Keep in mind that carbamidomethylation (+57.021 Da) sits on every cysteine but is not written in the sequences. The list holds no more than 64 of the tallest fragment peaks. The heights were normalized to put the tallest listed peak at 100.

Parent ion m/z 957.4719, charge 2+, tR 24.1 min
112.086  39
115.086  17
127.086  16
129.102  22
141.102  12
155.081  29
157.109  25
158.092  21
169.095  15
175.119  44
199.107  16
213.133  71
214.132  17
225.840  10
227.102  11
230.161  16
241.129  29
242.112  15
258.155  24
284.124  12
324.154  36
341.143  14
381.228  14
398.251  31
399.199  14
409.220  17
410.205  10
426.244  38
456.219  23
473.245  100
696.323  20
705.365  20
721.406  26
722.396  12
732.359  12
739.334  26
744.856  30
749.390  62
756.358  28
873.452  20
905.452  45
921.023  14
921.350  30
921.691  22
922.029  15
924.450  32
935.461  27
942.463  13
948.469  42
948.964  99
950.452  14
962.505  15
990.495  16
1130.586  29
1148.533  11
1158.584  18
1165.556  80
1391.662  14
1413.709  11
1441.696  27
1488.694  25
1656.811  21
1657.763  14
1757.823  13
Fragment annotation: 175.119 = y1; 473.245 = y5; 756.358 = y8; 924.450 = y10; 1165.556 = y13; 1391.662 = y15; 696.323 = y15(2+); 1488.694 = y16; 744.856 = y16(2+); 1656.811 = y18; 1757.823 = y19; 258.155 = b2; 426.244 = b4; 749.390 = b7; 990.495 = b10; 1158.584 = b12; 1441.696 = b15; 157.109 = y1-H2O; 158.092 = y1-NH3; 399.199 = y4-NH3; 456.219 = y5-NH3; 739.334 = y8-NH3; 1148.533 = y13-NH3; 241.129 = b2-NH3; 409.220 = b4-NH3; 732.359 = b7-NH3; 230.161 = a2; 398.251 = a4; 962.505 = a10; 1130.586 = a12; 1413.709 = a15; 948.469 = parent-H2O(2+); 948.964 = parent-NH3(2+); 127.086 = internal PG-CO; 141.102 = internal PA-CO; 155.081 = internal PG; 169.095 = internal PA; 199.107 = internal TP; 227.102 = internal PE; 242.112 = internal PGS; 284.124 = internal EPG; 324.154 = internal PPE; 341.143 = internal PGEG; 112.086 = imm R-NH3
Candidates, best first:
1. RTPAPPEPGSPAPGEGPSGR, 90%
Matched intensity: 74%
Cleavages seen: 9 of 19
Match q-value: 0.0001
Species: Homo sapiens
Observed mass: 1912.929 Da

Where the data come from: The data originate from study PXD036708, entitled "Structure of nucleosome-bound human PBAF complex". Derived from Homo sapiens. Sample conditions: strain: Expi293F; material: purified recombinant PBAF complex bound to acetylated nucleosome; treatment: DSS cross-linking with ADP-BeF3. Proteolysis: trypsin. Instrument used: Q Exactive. Fragmentation used: HCD.